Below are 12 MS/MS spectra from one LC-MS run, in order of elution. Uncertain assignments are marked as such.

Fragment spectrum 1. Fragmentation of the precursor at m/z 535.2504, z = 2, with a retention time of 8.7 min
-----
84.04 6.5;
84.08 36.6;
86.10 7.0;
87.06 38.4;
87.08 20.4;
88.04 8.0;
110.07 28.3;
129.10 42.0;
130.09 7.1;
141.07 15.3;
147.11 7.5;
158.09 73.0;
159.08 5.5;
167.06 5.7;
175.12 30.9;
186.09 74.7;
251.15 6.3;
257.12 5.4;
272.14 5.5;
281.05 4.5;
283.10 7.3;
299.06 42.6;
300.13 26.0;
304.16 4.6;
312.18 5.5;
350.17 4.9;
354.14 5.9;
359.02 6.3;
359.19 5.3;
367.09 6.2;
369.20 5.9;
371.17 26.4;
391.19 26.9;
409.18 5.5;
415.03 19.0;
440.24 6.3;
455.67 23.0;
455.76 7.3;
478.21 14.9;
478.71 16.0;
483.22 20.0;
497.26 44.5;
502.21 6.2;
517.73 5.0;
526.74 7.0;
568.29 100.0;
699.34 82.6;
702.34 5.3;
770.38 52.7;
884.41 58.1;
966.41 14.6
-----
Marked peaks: none
Candidates: no peptide assigned

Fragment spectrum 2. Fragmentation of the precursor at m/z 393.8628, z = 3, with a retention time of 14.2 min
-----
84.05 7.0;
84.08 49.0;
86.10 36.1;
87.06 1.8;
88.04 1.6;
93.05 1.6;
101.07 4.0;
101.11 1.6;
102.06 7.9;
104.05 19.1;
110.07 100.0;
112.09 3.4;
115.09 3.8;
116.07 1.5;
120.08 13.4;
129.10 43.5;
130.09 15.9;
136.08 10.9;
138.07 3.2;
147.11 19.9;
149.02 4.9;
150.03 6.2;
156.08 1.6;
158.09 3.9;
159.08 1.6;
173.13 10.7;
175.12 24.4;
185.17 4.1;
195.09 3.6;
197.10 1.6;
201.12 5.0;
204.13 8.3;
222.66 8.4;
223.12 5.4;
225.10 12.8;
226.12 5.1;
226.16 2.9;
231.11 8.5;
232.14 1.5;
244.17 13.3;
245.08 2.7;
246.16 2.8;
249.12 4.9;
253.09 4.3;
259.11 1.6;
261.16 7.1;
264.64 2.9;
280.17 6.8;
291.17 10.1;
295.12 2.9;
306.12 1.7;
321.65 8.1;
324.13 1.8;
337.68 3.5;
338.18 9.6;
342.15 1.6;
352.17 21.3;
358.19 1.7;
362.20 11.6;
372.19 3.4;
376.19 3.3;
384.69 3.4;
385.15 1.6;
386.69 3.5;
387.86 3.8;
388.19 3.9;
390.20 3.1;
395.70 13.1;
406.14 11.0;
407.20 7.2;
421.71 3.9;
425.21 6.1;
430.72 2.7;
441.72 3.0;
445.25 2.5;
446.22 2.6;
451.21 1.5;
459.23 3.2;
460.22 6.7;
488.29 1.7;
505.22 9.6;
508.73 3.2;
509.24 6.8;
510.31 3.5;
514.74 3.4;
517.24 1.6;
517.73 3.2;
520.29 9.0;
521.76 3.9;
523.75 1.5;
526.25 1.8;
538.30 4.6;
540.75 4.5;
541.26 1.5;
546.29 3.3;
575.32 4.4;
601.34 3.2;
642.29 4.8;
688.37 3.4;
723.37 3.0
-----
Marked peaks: none
Candidates: unassigned

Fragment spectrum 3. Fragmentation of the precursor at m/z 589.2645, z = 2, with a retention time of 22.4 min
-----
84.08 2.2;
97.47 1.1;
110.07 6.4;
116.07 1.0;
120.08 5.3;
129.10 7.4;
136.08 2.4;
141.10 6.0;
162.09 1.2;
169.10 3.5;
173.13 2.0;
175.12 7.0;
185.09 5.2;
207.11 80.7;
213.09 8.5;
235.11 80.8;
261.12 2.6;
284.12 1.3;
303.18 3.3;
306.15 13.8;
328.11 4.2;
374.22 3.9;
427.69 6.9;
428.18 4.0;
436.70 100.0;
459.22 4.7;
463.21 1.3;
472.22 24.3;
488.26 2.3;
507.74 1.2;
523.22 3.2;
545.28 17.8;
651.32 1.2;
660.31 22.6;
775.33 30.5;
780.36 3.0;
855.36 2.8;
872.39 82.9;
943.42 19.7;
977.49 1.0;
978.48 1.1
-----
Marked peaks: none
Candidates: no confident match

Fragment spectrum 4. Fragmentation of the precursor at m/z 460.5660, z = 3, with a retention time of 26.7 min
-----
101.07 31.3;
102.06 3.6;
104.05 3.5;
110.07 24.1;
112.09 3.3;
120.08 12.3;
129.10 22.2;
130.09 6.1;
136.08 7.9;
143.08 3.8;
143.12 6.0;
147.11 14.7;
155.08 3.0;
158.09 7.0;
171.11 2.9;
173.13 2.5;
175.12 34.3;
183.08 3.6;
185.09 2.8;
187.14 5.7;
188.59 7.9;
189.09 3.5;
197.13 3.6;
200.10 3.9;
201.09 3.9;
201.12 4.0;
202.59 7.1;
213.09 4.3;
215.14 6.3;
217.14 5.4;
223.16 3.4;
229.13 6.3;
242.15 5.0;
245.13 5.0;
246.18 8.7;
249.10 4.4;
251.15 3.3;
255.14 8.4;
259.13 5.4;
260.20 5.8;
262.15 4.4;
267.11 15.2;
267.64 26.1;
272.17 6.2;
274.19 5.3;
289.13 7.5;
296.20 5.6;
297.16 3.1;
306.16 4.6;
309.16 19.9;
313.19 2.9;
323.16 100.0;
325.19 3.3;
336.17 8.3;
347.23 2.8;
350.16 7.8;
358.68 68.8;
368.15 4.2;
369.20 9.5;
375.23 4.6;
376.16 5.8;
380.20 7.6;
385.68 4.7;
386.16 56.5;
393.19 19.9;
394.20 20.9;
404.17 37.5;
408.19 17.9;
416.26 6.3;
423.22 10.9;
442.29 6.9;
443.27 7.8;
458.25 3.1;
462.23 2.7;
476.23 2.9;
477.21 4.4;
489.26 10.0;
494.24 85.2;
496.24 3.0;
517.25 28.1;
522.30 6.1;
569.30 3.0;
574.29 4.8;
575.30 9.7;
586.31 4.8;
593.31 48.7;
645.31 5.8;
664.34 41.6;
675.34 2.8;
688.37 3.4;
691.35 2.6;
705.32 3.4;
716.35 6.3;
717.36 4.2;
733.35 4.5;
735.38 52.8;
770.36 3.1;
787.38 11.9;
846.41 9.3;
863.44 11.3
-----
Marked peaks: none
Candidates: unassigned

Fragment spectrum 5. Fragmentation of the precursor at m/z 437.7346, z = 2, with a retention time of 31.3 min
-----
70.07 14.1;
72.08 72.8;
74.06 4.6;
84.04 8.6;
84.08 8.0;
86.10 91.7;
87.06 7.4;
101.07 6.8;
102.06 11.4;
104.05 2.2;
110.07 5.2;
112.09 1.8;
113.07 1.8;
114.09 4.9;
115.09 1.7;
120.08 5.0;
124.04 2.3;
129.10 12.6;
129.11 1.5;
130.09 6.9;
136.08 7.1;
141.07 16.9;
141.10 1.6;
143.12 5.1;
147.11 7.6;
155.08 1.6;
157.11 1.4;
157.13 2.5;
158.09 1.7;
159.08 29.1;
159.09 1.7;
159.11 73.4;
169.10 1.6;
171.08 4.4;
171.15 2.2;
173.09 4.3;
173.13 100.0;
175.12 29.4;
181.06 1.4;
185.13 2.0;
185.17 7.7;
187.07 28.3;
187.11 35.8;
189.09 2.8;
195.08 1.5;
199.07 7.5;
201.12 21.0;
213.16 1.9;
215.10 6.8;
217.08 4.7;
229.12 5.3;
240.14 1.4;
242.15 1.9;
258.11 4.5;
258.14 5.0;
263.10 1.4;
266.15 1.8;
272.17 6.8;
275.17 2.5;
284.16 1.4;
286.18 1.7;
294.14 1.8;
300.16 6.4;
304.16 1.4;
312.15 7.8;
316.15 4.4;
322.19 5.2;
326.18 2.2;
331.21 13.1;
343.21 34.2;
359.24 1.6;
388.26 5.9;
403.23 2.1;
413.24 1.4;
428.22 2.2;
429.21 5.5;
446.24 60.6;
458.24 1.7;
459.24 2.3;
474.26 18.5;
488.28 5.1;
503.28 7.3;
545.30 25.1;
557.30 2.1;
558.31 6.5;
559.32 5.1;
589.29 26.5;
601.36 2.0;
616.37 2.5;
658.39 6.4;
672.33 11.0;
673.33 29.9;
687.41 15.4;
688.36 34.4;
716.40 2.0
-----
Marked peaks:
* 175.12 = y1
* 304.16 = y2
* 403.23 = y3
* 474.26 = y4
* 589.29 = y5
* 688.36 = y6
* 187.11 = b2
* 286.18 = b3
* 157.11 = y1-H2O
* 158.09 = y1-NH3
* 169.10 = b2-H2O
* 159.11 = a2
* 300.16 = internal AVE
* 72.08 = immonium V
* 84.04 = immonium E-H2O
* 102.06 = immonium E
* 112.09 = immonium R-NH3
Candidates:
1. SVVDAVER (confidence 0.85)
Precursor mass error: -1.1 ppm
Intensity explained: 31%
Probably co-isolated: ESLVDGVR, charge 2, m/z 437.74; its peaks: b2 217.08, y3 331.21, y4 446.24, y5 545.30, y6 658.39

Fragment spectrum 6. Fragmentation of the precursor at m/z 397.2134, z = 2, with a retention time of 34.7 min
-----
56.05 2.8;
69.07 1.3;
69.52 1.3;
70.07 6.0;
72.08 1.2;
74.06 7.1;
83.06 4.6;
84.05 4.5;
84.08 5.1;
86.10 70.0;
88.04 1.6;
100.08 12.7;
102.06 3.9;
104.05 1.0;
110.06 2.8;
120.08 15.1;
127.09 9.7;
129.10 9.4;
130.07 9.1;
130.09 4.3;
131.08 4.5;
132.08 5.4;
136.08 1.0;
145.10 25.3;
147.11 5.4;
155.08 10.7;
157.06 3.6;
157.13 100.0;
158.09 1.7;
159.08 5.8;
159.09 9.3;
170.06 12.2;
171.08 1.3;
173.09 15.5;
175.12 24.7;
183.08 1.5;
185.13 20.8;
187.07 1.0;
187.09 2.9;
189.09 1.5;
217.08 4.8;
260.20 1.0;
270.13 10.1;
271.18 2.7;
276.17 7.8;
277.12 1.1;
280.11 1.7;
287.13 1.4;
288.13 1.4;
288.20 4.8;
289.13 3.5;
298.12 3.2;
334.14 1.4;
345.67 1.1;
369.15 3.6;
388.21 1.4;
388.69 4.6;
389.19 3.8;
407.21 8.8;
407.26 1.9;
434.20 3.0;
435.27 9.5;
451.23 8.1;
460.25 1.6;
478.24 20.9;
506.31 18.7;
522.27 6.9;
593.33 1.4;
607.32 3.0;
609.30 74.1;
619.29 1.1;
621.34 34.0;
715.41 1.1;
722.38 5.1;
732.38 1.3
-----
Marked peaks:
* 175.12 = y1
* 288.20 = y2
* 435.27 = y3
* 506.31 = y4
* 621.34 = y5
* 722.38 = y6
* 173.09 = b2
* 158.09 = y1-NH3
* 271.18 = y2-NH3
* 155.08 = b2-H2O
* 145.10 = a2
* 388.21 = parent-H2O++
* 334.14 = internal DAF
* 74.06 = immonium T
* 86.10 = immonium L/I
* 88.04 = immonium D
* 120.08 = immonium F
Candidates:
1. ATDAFIR (confidence 0.95)
Precursor mass error: -1.0 ppm
Intensity explained: 36%

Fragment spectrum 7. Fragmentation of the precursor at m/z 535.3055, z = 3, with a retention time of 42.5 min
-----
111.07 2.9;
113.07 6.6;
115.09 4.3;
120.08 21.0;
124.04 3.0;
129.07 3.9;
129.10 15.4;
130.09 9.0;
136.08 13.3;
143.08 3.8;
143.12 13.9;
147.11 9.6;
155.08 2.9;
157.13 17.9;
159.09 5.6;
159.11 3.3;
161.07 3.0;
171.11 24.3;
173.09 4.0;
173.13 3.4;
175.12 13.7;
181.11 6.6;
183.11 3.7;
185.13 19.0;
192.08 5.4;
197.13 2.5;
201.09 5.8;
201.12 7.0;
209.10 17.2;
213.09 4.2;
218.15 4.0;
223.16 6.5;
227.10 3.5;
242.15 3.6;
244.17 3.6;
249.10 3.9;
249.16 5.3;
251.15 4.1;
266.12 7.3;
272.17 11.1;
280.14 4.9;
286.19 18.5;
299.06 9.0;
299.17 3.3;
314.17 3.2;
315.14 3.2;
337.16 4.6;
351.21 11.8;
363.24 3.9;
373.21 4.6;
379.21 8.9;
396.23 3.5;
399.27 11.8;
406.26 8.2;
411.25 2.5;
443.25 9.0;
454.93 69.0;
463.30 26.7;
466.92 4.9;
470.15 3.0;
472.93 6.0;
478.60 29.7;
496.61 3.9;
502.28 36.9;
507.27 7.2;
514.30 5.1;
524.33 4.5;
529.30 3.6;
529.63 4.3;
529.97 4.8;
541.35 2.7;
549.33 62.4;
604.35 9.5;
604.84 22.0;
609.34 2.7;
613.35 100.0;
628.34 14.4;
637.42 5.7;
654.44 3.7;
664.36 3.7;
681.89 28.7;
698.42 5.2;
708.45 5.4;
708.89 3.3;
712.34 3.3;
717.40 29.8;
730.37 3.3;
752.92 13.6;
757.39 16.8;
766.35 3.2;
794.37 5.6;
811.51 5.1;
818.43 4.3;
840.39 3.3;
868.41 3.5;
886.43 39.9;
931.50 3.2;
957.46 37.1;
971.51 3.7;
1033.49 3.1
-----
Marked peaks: none
Candidates: none found

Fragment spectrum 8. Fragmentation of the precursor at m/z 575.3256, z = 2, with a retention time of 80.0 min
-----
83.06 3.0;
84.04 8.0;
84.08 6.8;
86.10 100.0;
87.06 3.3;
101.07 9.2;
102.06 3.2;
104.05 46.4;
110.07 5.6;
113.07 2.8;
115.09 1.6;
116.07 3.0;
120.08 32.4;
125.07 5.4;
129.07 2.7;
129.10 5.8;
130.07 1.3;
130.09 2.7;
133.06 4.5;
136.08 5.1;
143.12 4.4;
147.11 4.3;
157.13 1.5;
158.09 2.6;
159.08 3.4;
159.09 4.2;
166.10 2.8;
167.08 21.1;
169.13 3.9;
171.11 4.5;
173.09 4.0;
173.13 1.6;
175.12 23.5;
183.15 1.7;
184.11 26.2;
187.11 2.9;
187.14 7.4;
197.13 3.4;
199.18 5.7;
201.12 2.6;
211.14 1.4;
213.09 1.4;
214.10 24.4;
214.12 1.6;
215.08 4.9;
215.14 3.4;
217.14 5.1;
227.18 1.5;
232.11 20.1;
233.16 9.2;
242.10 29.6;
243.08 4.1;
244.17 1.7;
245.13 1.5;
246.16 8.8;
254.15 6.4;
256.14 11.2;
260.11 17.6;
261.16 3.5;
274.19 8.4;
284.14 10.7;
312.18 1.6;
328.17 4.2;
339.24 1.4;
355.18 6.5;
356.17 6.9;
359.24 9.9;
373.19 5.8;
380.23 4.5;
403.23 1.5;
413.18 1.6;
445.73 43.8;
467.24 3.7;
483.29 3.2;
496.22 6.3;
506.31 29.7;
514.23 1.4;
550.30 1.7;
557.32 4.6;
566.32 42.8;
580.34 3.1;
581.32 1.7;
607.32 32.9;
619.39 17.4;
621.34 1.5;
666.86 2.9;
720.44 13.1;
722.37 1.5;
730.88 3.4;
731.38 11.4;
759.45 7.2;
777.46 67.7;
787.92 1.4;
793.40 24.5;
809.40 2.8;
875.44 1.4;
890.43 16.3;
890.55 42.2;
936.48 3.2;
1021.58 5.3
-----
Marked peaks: none
Candidates: no reliable match
Seems to contain ions of: AGMPWGFEVR, charge 2, m/z 575.28; its peaks: b2 129.07, y1 175.12, b3 260.11, y2 274.19, y3 403.23, y4 550.30, y5 607.32, y6 793.40

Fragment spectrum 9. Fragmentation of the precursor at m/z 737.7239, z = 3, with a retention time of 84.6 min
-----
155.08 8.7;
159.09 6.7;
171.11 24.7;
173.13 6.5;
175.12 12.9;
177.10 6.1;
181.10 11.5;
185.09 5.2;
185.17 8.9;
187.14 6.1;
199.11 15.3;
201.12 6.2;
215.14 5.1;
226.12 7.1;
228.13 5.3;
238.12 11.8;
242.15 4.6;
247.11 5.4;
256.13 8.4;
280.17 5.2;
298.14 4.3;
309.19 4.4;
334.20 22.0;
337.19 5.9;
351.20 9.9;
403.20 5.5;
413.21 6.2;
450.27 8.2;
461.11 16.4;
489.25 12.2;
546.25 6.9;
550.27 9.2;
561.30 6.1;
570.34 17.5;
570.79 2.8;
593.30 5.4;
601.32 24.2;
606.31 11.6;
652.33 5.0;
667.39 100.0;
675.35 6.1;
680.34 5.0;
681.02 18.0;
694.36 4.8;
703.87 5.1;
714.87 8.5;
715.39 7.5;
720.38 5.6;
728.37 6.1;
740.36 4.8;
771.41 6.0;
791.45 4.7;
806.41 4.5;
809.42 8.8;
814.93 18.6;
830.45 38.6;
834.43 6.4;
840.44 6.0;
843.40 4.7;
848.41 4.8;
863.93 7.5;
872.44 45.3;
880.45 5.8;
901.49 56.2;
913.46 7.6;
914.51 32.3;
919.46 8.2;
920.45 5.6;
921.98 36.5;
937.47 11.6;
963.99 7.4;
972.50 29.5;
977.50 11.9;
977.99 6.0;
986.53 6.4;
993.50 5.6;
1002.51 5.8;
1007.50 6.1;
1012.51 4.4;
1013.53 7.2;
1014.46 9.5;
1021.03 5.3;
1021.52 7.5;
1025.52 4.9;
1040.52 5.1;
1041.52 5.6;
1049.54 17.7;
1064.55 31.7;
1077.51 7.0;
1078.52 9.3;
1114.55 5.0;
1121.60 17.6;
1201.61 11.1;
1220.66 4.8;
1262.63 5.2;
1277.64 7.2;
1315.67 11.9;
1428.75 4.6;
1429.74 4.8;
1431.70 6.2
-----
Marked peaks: none
Candidates: not identified

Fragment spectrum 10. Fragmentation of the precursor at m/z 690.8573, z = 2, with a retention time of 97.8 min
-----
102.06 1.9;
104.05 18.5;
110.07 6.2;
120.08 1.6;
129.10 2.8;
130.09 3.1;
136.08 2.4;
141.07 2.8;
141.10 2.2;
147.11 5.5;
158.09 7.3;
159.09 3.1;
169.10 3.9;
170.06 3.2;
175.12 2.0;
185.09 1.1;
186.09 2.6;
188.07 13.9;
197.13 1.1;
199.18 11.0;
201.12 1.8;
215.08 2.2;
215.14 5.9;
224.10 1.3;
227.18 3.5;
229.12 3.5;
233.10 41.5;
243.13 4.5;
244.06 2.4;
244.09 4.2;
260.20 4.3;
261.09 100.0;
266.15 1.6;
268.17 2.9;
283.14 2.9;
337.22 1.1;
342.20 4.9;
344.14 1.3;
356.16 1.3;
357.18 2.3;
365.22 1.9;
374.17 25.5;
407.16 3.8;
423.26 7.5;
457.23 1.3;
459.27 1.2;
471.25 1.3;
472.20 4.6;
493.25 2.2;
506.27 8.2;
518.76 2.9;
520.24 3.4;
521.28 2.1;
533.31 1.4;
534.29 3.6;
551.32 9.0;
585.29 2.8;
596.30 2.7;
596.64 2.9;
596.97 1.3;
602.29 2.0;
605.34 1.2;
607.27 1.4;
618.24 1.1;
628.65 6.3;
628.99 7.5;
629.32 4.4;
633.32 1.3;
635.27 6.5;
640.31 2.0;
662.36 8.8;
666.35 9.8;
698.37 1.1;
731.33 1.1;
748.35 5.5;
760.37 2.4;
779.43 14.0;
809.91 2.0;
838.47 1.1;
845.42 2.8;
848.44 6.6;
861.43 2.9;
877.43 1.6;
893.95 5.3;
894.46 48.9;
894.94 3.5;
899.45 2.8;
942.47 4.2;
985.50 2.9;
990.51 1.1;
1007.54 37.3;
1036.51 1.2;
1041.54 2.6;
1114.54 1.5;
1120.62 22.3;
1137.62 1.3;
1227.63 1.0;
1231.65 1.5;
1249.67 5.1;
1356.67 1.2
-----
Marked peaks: none
Candidates: unassigned
Seems to contain ions of: NAPPAVYELEHWGVPFSR, charge 3, m/z 690.35; its peaks: y1 175.12, b2 186.09, b3 283.14, y4 506.27, y5 605.34, y6 662.36, y7 848.44, y8 985.50, y9 1114.54, y10 1227.63, y11 1356.67

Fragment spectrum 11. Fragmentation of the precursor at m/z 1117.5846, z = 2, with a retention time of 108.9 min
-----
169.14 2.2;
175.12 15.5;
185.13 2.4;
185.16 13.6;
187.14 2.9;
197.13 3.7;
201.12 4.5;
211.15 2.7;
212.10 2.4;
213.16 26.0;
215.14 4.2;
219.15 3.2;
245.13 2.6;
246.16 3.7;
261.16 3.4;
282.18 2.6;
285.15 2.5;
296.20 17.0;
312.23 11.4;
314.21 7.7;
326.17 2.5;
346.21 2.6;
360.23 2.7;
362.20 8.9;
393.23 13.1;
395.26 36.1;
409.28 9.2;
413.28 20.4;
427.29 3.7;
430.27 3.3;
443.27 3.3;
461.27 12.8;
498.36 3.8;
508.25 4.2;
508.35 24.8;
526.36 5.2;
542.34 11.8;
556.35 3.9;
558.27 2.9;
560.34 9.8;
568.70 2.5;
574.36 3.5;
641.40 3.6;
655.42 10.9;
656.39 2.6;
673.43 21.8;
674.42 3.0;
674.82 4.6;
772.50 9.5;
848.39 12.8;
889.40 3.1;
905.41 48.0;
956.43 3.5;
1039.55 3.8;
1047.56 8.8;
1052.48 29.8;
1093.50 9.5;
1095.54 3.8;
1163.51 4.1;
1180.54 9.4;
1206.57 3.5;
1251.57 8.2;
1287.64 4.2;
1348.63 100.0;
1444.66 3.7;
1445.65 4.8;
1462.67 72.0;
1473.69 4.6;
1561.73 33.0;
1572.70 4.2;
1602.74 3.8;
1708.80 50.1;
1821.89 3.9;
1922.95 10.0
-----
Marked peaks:
* 175.12 = y1
* 246.16 = y2
* 393.23 = y3
* 508.25 = y4
* 848.39 = y7
* 905.41 = y8
* 1052.48 = y9
* 1180.54 = y10
* 1251.57 = y11
* 1348.63 = y12
* 674.82 = y12++
* 1462.67 = y13
* 1561.73 = y14
* 1708.80 = y15
* 1821.89 = y16
* 1922.95 = y17
* 213.16 = b2
* 312.23 = b3
* 413.28 = b4
* 526.36 = b5
* 673.43 = b6
* 772.50 = b7
* 1163.51 = y10-NH3
* 1444.66 = y13-H2O
* 1445.65 = y13-NH3
* 395.26 = b4-H2O
* 508.35 = b5-H2O
* 655.42 = b6-H2O
* 185.16 = a2
* 498.36 = a5
* 187.14 = internal TI-CO
* 197.13 = internal TI-H2O
* 201.12 = internal VT
* 212.10 = internal NP
* 215.14 = internal TI
* 261.16 = internal IF
* 296.20 = internal IVT-H2O
* 314.21 = internal IVT
* 360.23 = internal IFV
* 362.20 = internal TIF
* 427.29 = internal IVTI
* 461.27 = internal VTIF
Candidates:
1. VIVTIFVNPAQFGPNEDFAR (confidence 0.98)
Precursor mass error: +0.7 ppm
Intensity explained: 84%

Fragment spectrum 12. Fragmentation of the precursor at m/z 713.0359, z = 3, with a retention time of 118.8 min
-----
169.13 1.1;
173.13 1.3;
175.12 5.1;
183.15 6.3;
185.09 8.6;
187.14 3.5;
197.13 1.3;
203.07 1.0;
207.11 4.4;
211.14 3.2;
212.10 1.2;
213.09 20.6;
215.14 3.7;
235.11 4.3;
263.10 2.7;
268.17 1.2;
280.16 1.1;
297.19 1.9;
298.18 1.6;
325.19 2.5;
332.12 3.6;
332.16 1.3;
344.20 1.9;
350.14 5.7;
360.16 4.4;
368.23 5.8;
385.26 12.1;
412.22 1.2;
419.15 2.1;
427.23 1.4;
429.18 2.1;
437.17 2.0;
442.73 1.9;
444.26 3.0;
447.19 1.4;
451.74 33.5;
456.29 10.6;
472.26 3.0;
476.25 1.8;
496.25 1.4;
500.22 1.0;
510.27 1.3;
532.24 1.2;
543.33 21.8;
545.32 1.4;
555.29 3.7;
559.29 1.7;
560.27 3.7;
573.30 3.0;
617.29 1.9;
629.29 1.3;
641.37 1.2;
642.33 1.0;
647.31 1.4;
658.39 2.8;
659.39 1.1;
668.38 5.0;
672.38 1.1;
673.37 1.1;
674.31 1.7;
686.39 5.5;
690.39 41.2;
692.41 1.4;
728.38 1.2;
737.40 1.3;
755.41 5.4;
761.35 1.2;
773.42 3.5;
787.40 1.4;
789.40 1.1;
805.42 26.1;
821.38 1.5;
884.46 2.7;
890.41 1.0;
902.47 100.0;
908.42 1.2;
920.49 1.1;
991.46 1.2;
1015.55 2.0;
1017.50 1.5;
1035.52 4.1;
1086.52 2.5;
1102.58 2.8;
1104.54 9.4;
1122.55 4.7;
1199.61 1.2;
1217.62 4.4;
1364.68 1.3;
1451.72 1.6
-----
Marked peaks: none
Candidates: none found

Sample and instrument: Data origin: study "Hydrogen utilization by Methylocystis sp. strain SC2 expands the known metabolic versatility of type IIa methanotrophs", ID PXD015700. The sample material stems from Methylocystis hydrogenophila. Protease: trypsin. Acquisition instrument: Q Exactive.